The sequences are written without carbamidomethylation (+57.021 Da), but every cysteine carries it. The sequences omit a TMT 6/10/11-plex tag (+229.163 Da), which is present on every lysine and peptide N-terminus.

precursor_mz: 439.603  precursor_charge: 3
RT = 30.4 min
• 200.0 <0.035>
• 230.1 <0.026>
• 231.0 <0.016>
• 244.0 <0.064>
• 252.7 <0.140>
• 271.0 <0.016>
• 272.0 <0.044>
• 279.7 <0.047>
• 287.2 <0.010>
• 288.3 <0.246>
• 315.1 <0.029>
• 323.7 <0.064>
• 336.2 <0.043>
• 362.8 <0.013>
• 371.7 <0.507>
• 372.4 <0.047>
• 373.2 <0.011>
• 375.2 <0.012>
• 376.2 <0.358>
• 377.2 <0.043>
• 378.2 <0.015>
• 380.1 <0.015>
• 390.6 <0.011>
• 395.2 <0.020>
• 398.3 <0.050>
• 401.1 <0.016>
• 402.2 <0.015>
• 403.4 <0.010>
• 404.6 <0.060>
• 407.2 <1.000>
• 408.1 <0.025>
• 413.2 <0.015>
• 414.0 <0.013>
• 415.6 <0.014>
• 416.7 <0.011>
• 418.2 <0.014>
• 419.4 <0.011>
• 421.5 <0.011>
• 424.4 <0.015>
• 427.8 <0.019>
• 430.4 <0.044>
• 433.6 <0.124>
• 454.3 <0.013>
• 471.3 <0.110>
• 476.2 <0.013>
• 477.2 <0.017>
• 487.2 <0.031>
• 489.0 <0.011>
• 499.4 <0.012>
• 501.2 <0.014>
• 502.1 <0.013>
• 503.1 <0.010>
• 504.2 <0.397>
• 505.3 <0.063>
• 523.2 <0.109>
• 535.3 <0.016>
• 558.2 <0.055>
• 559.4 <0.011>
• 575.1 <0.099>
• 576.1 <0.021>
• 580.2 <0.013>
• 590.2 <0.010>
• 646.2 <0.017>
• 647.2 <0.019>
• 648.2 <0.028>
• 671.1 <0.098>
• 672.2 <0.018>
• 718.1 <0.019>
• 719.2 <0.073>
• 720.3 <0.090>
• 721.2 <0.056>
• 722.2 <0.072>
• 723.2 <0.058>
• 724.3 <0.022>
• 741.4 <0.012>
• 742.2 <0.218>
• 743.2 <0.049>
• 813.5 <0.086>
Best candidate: QAELAAQK, probability 75%
Neutral mass: 1315.787 Da
Ion assignments:
- y1, 376.2
- y2, 504.2
- y2++, 252.7
- y3, 575.1
- y3++, 288.3
- y4++, 323.7
- b4, 671.1
- b4++, 336.2
- b5, 742.2
- b5++, 371.7
- b6, 813.5
- b6++, 407.2
- y2-NH3, 487.2
- b7++ or y7-H2O++, 471.3
- precursor-H2O+++, 433.6
- y1 iso1, 377.2
- y2 iso1, 505.3
- y3 iso1, 576.1
- b4 iso1, 672.2
- b5 iso1, 743.2

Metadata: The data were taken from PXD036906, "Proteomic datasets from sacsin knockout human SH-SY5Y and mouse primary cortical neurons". Species: Mus musculus. The study asks how loss of sacsin, the protein mutated in the inherited cerebellar ataxia ARSACS, causes cellular deficits. Sacsin knockout and wild type human SH-SY5Y cells and mouse primary cortical neurons were profiled by proteome, phosphoproteome, kinome and surfaceome analyses. The single run here is a TMT-multiplexed primary neuron proteome search result that combines both genotypes. Protease: trypsin. Fragmented by CID. Expect fragment mass errors of up to 0.5 m/z.